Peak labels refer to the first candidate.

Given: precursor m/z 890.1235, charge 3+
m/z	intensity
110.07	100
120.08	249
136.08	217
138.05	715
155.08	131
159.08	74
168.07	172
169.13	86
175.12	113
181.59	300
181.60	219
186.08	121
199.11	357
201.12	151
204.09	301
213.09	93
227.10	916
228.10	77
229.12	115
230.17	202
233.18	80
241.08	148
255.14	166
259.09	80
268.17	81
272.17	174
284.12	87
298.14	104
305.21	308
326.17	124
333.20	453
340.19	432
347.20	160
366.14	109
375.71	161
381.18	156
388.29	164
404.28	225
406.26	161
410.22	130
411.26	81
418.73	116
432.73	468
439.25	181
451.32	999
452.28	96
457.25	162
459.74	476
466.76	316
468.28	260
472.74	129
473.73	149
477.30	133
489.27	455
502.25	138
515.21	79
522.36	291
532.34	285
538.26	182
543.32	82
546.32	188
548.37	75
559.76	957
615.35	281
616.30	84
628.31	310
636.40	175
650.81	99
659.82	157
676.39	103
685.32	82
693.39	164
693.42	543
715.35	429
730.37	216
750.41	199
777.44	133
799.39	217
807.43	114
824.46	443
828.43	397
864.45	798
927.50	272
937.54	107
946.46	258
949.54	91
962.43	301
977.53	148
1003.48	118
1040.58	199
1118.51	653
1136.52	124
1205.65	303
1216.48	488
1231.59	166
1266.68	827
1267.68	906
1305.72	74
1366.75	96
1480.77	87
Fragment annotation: 175.12 = y1 +R, 272.17 = y2 +P, 457.25 = y4 +GQ, 628.31 = y6 +GN, 715.35 = y7 +S, 828.43 = y8 +I, 927.50 = y9 +V, 1040.58 = y10 +I, 1266.68 = y12 +PE, 1480.77 = y14 +DV, 406.26 = b1 +[TMTpro]-T, 477.30 = b2 +A, 962.43 = b6, 255.14 = y2-NH3, 546.32 = b3-H3PO4, 693.39 = b4-H3PO4, 750.41 = b5-H3PO4, 864.45 = b6-H3PO4, 977.53 = b7-H3PO4, 1205.65 = b9-H3PO4, 616.30 = a3, 326.17 = int. VPE, 340.19 = int. PEI, 439.25 = int. VPEI, 120.08 = imm(F), 305.21 = intact tag, 1267.68 = y12 iso1
Match: [TMTpro]-TAS[Phospho]FGNILDVPEIVISGNGQPR (near certain, 99%)
Formula: C108[13C]7H188N29[15N]2O39P
Theoretical neutral mass: 2667.3594 Da
Intensity explained: 32%
Bonds covered: 13 of 21
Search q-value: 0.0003
From protein: Mitogen-activated protein kinase kinase kinase 7 (Map3k7, Q923A8)
Protein positions: 415-436
Organism: Mus musculus
Neutral mass: 2667.349 Da

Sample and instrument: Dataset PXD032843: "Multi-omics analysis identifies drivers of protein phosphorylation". Derived from Mus musculus. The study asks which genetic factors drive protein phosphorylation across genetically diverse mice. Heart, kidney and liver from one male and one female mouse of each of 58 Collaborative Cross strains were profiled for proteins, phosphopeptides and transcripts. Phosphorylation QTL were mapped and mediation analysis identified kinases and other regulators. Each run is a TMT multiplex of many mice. Peptides were produced with trypsin as the protease. For these spectra the fragmentation method was HCD.